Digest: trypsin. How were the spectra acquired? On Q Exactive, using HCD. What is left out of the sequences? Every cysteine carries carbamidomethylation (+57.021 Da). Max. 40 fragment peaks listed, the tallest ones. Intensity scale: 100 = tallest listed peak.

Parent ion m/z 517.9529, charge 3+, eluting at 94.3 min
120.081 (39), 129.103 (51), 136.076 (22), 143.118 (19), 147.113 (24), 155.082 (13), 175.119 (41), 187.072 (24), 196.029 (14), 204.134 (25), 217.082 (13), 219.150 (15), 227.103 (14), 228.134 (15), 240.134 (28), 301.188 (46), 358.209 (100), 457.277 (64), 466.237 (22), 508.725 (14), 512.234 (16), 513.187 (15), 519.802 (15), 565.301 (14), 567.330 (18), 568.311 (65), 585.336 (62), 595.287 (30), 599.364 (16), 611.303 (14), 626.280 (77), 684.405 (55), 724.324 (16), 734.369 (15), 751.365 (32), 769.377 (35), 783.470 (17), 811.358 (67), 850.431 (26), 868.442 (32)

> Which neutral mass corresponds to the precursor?
That works out to 1550.837 Da: (m/z − 1.00728) × 3.

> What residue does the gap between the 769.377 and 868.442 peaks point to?
The interval measures 99.065 and matches valine (V), residue mass 99.068.

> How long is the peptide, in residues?
A total of 15 residues.

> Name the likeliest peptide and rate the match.
  EKPQ[Deamidated]VGEVVQVGPGK	95%

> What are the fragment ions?
147.113 (y1 +K), 204.134 (y2 +G), 301.188 (y3 +P), 358.209 (y4 +G), 457.277 (y5 +V), 585.336 (y6 +Q), 684.405 (y7 +V), 783.470 (y8 +V), 769.377 (b7), 868.442 (b8 +V), 129.103 (y1-H2O), 568.311 (y6-NH3), 240.134 (b2-H2O), 565.301 (b5-H2O), 751.365 (b7-H2O), 850.431 (b8-H2O), 155.082 (internal GP), 187.072 (internal GE), 227.103 (internal PQ[Deamidated]), 228.134 (internal VQ), 512.234 (internal PQ[Deamidated]VGE), 611.303 (internal PQ[Deamidated]VGEV)

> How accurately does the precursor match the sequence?
The calculated m/z is 517.9508, so the error is +4.1 ppm.